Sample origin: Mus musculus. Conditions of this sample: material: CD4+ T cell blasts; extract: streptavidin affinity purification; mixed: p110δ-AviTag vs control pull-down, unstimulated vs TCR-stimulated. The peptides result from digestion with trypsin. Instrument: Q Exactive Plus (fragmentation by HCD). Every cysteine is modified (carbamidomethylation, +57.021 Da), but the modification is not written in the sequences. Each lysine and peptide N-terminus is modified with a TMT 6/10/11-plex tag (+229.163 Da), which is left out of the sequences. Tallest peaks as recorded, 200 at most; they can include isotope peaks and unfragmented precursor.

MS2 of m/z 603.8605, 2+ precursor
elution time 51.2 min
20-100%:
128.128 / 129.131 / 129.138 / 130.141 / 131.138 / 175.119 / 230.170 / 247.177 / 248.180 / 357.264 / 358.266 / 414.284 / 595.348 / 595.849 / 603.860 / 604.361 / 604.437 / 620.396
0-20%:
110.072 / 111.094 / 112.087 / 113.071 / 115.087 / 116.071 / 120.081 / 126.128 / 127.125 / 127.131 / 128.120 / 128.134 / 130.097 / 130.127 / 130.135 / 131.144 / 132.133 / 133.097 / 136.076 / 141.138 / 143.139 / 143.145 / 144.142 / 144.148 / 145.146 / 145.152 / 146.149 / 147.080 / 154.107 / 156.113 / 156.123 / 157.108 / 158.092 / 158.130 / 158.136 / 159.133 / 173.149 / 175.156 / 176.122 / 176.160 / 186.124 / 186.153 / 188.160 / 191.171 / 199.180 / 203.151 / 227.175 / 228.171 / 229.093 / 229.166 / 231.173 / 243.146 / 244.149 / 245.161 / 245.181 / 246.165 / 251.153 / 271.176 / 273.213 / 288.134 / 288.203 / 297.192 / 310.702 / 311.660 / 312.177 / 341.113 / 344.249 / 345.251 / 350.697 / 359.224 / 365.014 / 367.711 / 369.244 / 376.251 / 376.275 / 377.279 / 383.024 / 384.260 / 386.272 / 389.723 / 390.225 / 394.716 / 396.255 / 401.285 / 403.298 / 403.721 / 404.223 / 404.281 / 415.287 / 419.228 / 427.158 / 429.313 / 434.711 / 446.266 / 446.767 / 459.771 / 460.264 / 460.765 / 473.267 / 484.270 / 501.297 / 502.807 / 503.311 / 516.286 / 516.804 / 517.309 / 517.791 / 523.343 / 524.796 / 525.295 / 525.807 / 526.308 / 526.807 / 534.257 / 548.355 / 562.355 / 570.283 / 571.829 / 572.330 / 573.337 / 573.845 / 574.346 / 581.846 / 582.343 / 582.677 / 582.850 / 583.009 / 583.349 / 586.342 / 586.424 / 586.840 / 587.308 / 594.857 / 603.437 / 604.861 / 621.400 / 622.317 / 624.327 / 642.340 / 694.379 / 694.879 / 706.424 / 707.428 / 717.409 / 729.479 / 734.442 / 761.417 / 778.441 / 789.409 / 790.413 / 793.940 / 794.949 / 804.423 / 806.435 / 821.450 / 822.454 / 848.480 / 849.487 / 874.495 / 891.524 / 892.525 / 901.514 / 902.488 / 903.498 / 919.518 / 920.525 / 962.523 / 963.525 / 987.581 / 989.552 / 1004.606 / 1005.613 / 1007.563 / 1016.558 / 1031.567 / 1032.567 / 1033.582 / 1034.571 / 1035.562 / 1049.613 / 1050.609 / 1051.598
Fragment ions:
ion	m/z
y1	175.119
y2	288.203
y3	401.285
y4	548.355
y6	706.424
y7	821.450
b1	386.272
b2	501.297
b5	806.435
b5++	403.721
b6	919.518
b6++	460.264
b7++	516.804
y1-H2O	157.108
y1-NH3	158.092
y2-NH3	271.176
y3-NH3	384.260
y7-NH3	804.423
b2-NH3	484.270
b4-NH3	642.340
b5-NH3	789.409
b5-H2O++	394.716
b6-H2O	901.514
b6-NH3	902.488
a5	778.441
a6	891.524
parent-H2O++	594.857
parent-NH3++	595.348
parent++	603.860
int. GTFL	419.228
R-NH3 immonium	112.087
F immonium	120.081
tag ion	230.170
reporter	126.128
reporter	127.125
reporter	127.131
reporter	128.128
reporter	128.134
reporter	129.131
reporter	129.138
reporter	130.127
reporter	130.135
reporter	130.141
reporter	131.138
reporter	131.144
y1 isotope	176.122
tag ion isotope	231.173
b5++ isotope	404.223
b6++ isotope	460.765
b7++ isotope	517.309
parent-NH3++ isotope	595.849
parent++ isotope	604.361
parent++ 2nd isotope	604.861
y6 isotope	707.428
b5-NH3 isotope	790.413
y7 isotope	822.454
a6 isotope	892.525
b6-NH3 isotope	903.498
b6 isotope	920.525
Assignment: RDGTFLIR
Reliability: highly likely
Matched intensity: 47%
Bonds covered: 6 of 7
From protein: Phosphatidylinositol 3-kinase regulatory subunit beta (Pik3r2, O08908)
Measured neutral mass: 1205.706 Da